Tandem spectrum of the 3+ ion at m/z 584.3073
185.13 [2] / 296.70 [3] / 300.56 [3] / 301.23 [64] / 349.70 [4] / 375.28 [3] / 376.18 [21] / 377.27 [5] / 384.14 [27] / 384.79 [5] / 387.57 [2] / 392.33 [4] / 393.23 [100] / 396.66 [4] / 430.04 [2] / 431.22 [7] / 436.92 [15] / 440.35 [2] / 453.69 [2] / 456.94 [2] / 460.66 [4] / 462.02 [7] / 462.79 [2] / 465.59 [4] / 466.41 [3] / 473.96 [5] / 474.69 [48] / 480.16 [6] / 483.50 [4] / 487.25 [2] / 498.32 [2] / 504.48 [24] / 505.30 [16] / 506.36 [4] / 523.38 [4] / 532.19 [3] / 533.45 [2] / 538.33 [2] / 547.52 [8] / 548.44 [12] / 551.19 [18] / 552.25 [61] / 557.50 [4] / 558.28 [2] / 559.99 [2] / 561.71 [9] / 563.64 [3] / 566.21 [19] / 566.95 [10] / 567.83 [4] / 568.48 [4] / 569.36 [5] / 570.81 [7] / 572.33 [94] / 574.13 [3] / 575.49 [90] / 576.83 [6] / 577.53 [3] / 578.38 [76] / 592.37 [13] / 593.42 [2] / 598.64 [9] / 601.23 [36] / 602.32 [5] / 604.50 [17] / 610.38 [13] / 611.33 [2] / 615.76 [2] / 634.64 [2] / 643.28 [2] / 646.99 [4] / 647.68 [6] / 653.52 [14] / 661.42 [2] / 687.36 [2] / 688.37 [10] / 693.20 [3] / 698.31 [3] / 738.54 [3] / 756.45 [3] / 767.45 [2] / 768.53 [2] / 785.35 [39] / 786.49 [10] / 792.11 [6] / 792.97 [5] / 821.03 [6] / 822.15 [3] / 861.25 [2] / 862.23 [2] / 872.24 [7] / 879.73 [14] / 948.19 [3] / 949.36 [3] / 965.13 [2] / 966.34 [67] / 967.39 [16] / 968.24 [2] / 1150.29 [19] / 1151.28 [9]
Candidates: {"(+229.16)-SQESMSSPSPQK(+229.16)": 0.99}
Calculated mass: 1749.8973 Da | Matched intensity: 56% | Bond coverage: 9 of 11 | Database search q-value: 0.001 | Organism: Mus musculus | Order not fixed by the main ion series: S1-Q2, S4-M5
Assignments: y3²⁺ at 301.23, y1 at 376.18, y1 13C at 377.27, y5²⁺ at 393.23, y6²⁺ at 436.92, b7-H2O²⁺ at 474.69, y7²⁺ at 480.16, y2 at 504.48, b9-H2O²⁺ at 566.95, b3 at 574.13, b9²⁺ at 575.49, prec-H2O³⁺ at 578.38, y3 at 601.23, y3 13C at 602.32, y10²⁺ at 653.52, y4 at 688.37, y5 at 785.35, y5 13C at 786.49, b7 at 966.34, b7 13C at 967.39, b9 at 1150.29, b9 13C at 1151.28

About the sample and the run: The study's record names Homo sapiens and Mus musculus. Urea lysis, reduction/alkylation, methanol-chloroform precipitation, LysC/trypsin digestion, TMT10-plex labelling, basic-pH reversed-phase fractionation (12 fractions), nanoLC C18 with SPS-MS3 on an Orbitrap Fusion. Recorded for this sample: material: hippocampus; tmt channels: Ubqln2 knockout and wild type littermates mixed; method: TMT10-plex SPS-MS3, Orbitrap Fusion; fraction: 12. The protease here was trypsin. Tandem mass spectra were obtained by CID. Fragment tolerance: 0.5 m/z.